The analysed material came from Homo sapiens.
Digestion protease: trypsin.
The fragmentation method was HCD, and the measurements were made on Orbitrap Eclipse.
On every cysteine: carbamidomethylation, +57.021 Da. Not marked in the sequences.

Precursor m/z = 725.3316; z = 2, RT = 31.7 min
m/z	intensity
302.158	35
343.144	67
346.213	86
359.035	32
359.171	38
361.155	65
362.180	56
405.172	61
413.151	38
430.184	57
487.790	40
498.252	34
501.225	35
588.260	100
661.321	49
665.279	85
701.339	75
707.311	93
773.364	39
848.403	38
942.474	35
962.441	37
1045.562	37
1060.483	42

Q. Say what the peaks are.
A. y3 +CDK[Label:13C(6)15N(2)] 430.184, y4 +A 501.225, y5 +S 588.260, y6 +L 701.339, y7 +F 848.403, y8 +N 962.441, y3-NH3 413.151, internal NFP 359.171

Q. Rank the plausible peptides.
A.
1. ENFPNFLSACDK[Label:13C(6)15N(2)] - secure, 98%

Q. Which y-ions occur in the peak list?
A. y3, y4, y5, y6, y7 and y8.